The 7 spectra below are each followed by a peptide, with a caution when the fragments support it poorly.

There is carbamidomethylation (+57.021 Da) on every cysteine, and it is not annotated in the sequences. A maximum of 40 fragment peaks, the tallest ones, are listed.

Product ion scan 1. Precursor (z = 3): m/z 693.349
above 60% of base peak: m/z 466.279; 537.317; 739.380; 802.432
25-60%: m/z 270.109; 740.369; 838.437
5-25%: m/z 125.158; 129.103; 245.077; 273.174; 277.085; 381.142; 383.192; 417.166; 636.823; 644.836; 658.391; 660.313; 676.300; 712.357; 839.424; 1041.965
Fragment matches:
* 537.32 = y5
* 739.38 = y7
* 466.28 = y4
* 270.11 = b3-H2O
* 838.44 = y8
* 245.08 = DE internal
* 417.17 = b4
* 712.36 = b7-H2O
* 383.19 = PGDL internal
First choice: TADELSLQPGDLVSDAPPPR
How sure: 90%
Alternatives: n/a
Bonds covered: 5 of 19
Protein: Intersectin-1-like isoform X1 (LOC113491637, A0A7E5V896)
Measured neutral mass: 2077.025 Da
Order not fixed by the main ion series: T1-E4, L5-L12, S14-D15, P17-R20

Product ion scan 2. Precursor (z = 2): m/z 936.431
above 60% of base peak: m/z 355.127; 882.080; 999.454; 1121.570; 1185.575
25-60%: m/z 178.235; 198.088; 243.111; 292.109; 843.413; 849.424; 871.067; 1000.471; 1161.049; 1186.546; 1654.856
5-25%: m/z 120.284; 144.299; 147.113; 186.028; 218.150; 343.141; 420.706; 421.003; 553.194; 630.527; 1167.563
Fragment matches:
* 1121.57 = y11-CH4SO
* 355.13 = b3-NH3
* 1185.58 = y11
* 999.45 = y9
* 243.11 = b2
* 1167.56 = y11-H2O
* 218.15 = y2
* 147.11 = y1
First choice: QNEESVSVGEVM[Oxidation]AMFAK
How sure: 60%
Alternatives: QNEESVSVGEVMAM[Oxidation]FAK [30%]
Same sequence; the site is what is uncertain.
Protein: S-methyl-5'-thioadenosine phosphorylase (LOC113499273, A0A7E5W4R3)
Measured neutral mass: 1870.847 Da

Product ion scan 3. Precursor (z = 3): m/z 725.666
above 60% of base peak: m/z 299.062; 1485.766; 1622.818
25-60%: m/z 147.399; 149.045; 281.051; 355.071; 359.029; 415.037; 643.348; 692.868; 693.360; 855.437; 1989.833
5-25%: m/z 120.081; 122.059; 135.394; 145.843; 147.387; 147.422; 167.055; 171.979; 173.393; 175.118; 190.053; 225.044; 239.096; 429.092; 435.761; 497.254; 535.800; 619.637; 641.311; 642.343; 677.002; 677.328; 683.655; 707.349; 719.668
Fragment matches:
* 1485.77 = y14
* 1622.82 = y15
* 692.87 = y13++
* 855.44 = y16++
* 719.67 = precursor-H2O+++
* 535.80 = y9++
* 435.76 = y7++
* 175.12 = y1
* 619.64 = y17+++
* 190.05 = b1
First choice: [Acetyl]-M[Oxidation]EM[Oxidation]SHTGGAEAESLLRPER
How sure: 90%
Alternatives: n/a
Bonds covered: 9 of 18
Protein: Equilibrative nucleoside transporter 1-like isoform X1 (LOC113494769, A0A7E5VL69)
Measured neutral mass: 2173.976 Da
Order not fixed by the main ion series: G7-E10, A11-E12, S13-E18

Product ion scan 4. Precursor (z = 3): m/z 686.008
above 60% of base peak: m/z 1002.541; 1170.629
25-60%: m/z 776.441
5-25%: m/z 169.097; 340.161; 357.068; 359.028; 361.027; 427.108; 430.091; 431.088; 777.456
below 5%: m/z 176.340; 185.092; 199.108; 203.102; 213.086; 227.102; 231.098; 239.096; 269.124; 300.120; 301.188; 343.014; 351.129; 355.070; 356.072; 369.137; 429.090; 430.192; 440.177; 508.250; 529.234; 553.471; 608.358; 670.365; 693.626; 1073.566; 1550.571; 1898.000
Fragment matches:
* 1002.54 = y10
* 1170.63 = y12
* 776.44 = y8
* 169.10 = PA internal
* 301.19 = y3
* 199.11 = PE-CO internal
* 213.09 = b2-H2O
* 227.10 = PE internal
* 1073.57 = y11
* 269.12 = GGGP internal
* 231.10 = b2
* 608.36 = y6
* 203.10 = a2
* 300.12 = b3-H2O
* 529.23 = b6-H2O
First choice: ETSSAAGGGPAPAPEPAHAVGPK
How sure: 90%
Alternatives: n/a
Bonds covered: 7 of 22
Protein: PHD and RING finger domain-containing protein 1-like (LOC113500189, A0A7E5W7U6)
Measured neutral mass: 2055.002 Da
Order not fixed by the main ion series: E1-T2, S3-A11, P14-E15, P16-A17, H18-V20, G21-K23

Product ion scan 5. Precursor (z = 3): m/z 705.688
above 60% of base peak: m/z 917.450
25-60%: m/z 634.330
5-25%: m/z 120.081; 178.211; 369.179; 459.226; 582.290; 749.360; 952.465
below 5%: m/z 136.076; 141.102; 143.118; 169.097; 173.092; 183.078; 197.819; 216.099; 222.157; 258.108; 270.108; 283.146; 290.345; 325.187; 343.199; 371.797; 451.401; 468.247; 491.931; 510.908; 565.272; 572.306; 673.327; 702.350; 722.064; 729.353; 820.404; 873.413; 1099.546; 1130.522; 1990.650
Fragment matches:
* 917.45 = y9
* 634.33 = y6
* 120.08 = imm. F
* 952.47 = b10
* 749.36 = y7
* 459.23 = y9++
* 582.29 = y11++
* 369.18 = PDGV internal
* 173.09 = a2
* 468.25 = b5
* 141.10 = PA-CO internal
* 258.11 = b3
* 820.40 = y8
* 270.11 = PDG internal
* 1099.55 = b11
* 169.10 = PA internal
* 565.27 = b6-H2O
* 183.08 = b2-H2O
First choice: EAGIPDGVVNFVPADGPTFGR
How sure: 85%
Alternatives: something else [15%]
Bonds covered: 8 of 20
Measured neutral mass: 2114.042 Da
Order not fixed by the main ion series: E1-G3, I4-P5, D6-N10, G16-R21

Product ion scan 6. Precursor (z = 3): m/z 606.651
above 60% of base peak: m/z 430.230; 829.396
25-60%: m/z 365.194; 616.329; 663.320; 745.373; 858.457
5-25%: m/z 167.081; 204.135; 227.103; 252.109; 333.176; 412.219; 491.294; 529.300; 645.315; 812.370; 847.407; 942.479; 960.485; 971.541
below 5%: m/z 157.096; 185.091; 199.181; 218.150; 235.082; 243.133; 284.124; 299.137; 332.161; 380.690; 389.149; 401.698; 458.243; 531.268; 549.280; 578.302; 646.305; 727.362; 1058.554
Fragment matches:
* 430.23 = y4
* 829.40 = b8-H2O
* 663.32 = b6
* 858.46 = y8
* 745.37 = y7
* 365.19 = b3
* 616.33 = y6
* 960.49 = b9
* 847.41 = b8
* 204.14 = y2
* 942.48 = b9-H2O
* 252.11 = b2
* 971.54 = y9
* 167.08 = PS-H2O internal
* 412.22 = y4-H2O
* 529.30 = y5
* 227.10 = PE internal
* 333.18 = y3
* 645.32 = b6-H2O
* 727.36 = y7-H2O
* 531.27 = b5-H2O
* 157.10 = PS-CO internal
* 243.13 = LE internal
* 299.14 = PSN internal
* 185.09 = PS internal
* 380.69 = b7++
* 235.08 = b2-NH3
* 549.28 = b5
* 332.16 = b6++
* 284.12 = PEG internal
First choice: NHLPSNPSLLESVPEGK
How sure: 98%
Alternatives: n/a
Bonds covered: 13 of 16
Protein: Monocarboxylate transporter 12 isoform X1 (LOC113508973, A0A7E5X448)
Measured neutral mass: 1816.931 Da
Order not fixed by the main ion series: N1-H2, P4-S5, G16-K17

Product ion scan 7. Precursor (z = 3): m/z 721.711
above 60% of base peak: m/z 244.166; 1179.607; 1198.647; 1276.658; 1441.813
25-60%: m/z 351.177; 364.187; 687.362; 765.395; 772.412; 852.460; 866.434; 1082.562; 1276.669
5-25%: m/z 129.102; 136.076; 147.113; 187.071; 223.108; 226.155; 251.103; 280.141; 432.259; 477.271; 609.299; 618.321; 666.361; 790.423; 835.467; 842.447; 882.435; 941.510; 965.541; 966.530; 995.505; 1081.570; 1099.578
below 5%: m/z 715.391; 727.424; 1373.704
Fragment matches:
* 1276.66 = y12
* 1179.61 = y11
* 866.43 = b18++
* 1082.56 = y10
* 772.41 = b9-H2O
* 351.18 = b4
* 687.36 = y13++
* 790.42 = b9
* 1081.57 = b12
* 136.08 = imm. Y
* 666.36 = y6
* 280.14 = b3
* 882.44 = y8
* 995.51 = y9
* 966.53 = b11-H2O
* 432.26 = y4
* 1373.70 = y13
First choice: AAHAPLAGTPPPSLTDYAGISR
How sure: 90%
Alternatives: n/a
Bonds covered: 10 of 21
Protein: Bromodomain adjacent to zinc finger domain protein 2B-like isoform X1 (LOC113504252, A0A7E5WPI5)
Measured neutral mass: 2162.111 Da
Order not fixed by the main ion series: A1-H3, P5-T9, T15-D16, Y17-A18, G19-R22

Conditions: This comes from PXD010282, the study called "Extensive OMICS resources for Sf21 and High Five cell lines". The study covers Spodoptera frugiperda and Trichoplusia ni. Protease: trypsin. Multiply charged fragments may be listed at their singly charged m/z, since the data were charge-deconvoluted.